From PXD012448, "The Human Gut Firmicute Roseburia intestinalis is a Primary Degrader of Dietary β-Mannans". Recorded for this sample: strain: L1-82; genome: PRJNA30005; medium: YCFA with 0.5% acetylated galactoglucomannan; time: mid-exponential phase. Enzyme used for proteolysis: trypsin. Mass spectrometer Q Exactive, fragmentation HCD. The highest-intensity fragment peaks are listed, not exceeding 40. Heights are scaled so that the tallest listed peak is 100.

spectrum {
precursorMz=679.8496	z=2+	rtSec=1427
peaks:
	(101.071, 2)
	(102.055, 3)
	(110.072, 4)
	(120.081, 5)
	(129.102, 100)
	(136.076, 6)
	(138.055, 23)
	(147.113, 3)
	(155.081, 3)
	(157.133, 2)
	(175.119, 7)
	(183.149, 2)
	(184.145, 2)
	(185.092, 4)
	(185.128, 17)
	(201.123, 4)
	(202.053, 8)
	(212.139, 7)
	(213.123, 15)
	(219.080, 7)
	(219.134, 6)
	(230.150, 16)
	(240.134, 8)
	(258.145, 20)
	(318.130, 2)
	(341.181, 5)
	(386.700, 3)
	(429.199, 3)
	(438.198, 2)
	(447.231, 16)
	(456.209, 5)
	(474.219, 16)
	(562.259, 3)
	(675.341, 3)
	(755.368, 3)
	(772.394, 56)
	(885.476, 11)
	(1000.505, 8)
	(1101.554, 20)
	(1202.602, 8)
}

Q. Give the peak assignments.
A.
- y1 +R, 175.119
- y4 +SNA, 447.231
- y5 +D, 562.259
- y6 +L, 675.341
- y7 +P, 772.394
- y7²⁺, 386.700
- y8 +I, 885.476
- y9 +D, 1000.505
- y10 +T, 1101.554
- y11 +T, 1202.602
- b2 +[Carbamidomethyl]-VT, 258.145
- b4 +TD, 474.219
- y7-NH3, 755.368
- b2-H2O, 240.134
- b3-H2O, 341.181
- b4-H2O, 456.209
- a1, 129.102
- a2, 230.150
- internal-TTD, 318.130

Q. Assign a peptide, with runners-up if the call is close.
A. {"[Carbamidomethyl]-VTTDIPLDSNAR": "85%"}

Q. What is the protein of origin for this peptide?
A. Membrane-associated protease 1 (RIL182_02785, C7GEE9), residues 25 to 36.

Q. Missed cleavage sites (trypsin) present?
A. There are none.